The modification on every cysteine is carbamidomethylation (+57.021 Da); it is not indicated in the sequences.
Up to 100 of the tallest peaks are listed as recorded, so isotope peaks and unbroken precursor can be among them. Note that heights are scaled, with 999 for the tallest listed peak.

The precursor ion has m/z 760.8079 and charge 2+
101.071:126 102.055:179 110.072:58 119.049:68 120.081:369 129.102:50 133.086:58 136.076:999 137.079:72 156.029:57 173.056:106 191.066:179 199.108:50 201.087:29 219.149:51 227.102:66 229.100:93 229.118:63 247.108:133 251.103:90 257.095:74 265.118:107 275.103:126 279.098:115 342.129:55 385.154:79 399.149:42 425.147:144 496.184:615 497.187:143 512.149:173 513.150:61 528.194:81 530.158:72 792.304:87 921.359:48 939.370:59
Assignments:
- 191.066: y2
- 199.108: b2
- 792.304: b7
- 939.370: b8
- 173.056: y2-H2O
- 921.359: b8-H2O
- 227.102: internal PE
- 229.118: internal VE
- 251.103: internal YD-CO
- 279.098: internal YD
- 342.129: internal PED
- 399.149: internal PEDG
- 528.194: internal PEDGE
- 102.055: imm. E
- 120.081: imm. F
- 136.076: imm. Y
- 137.079: imm. Y isotope
Likeliest peptide: TPEDGEYFVEYDG
Estimated confidence: fairly high, 85%
Lower-ranked matches: none
Mass error: +1.4 ppm | Matched intensity: 53% | Observed mass: 1519.601 Da | Cleavage: one end was not made by the enzyme | Order not fixed by the main ion series: T1-P2, E3-Y7, V9-Y11, D12-G13

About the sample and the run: Source species: Rattus norvegicus. Recorded for this sample: method: nanoLC-MS/MS, data-dependent acquisition, label-free. Digestion of the proteins employed trypsin.